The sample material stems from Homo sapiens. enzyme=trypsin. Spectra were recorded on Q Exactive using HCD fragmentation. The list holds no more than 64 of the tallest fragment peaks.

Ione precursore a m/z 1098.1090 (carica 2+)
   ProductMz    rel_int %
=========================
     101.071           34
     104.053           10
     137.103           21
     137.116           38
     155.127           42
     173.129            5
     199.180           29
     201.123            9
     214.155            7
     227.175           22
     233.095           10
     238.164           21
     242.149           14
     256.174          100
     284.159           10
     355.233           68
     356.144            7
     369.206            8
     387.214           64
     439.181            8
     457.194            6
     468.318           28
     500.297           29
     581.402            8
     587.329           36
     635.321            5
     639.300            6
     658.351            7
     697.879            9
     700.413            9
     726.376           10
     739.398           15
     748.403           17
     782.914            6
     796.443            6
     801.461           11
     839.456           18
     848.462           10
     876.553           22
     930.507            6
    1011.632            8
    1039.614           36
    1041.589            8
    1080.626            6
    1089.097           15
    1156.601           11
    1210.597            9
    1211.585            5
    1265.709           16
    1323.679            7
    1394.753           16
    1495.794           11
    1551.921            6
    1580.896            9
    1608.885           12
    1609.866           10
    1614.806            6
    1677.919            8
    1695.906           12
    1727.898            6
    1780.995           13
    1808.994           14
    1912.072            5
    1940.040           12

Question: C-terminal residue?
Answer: The residue is lysine (K).

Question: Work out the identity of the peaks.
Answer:
155.127	y1
256.174	y2
387.214	y3
500.297	y4
587.329	y5
700.413	y6
801.461	y7
930.507	y8
1156.601	y10
1614.806	y13
1727.898	y14
227.175	b2
355.233	b3
468.318	b4
581.402	b5
876.553	b7
1039.614	b8
1265.709	b10
1394.753	b11
697.879	b11^2+
1495.794	b12
748.403	b12^2+
1608.885	b13
1695.906	b14
848.462	b14^2+
1808.994	b15
1940.040	b16
137.116	y1-H2O
238.164	y2-H2O
369.206	y3-H2O
739.398	b12-H2O^2+
1677.919	b14-H2O
839.456	b14-H2O^2+
199.180	a2
1580.896	a13
1780.995	a15
1089.097	precursor-H2O^2+
173.129	LS-CO internal
201.123	LS internal
214.155	LQ-CO internal
233.095	MT internal
242.149	LQ internal
356.144	PEE internal
457.194	PEET internal
101.071	Q immonium
104.053	M immonium

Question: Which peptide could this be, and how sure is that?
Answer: {"LLQIIER[Label:13C(6)15N(4)]YPEETLSLMTK[Label:13C(6)15N(2)]": 0.99}